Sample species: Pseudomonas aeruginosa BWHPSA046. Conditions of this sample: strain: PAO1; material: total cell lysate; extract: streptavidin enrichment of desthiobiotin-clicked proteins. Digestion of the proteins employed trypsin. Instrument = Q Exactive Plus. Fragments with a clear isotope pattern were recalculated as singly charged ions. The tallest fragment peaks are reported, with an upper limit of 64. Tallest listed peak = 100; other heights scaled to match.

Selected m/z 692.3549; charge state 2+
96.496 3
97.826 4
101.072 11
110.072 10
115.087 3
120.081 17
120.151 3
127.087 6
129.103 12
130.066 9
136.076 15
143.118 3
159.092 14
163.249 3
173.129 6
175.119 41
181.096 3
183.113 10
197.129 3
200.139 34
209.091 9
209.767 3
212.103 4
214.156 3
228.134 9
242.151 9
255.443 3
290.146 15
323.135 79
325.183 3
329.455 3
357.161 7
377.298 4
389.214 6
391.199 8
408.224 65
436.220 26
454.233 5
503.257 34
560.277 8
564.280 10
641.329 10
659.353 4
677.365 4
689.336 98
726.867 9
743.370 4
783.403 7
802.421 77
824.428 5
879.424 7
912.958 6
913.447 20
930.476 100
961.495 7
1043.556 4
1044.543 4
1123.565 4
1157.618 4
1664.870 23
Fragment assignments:
- y1, 175.119
- y2, 290.146
- y3, 389.214
- y4, 503.257
- y5, 689.336
- y6, 802.421
- y7, 930.476
- y8, 1043.556
- b4, 454.233
- y7-NH3, 913.447
- b2-H2O, 209.091
- b3-H2O, 323.135
- b4-H2O, 436.220
- b5-H2O, 564.280
- b6-H2O, 677.365
- internal NI-CO, 200.139
- internal PN, 212.103
- internal IQ-CO, 214.156
- internal NI, 228.134
- internal IQ, 242.151
- immonium Q, 101.072
- immonium W, 159.092
Best hit: EPNIQIWNVDR
Confidence: high
Runners-up: n/a
PTMs: none | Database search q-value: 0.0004 | Order not shown by the fragments: E1-N3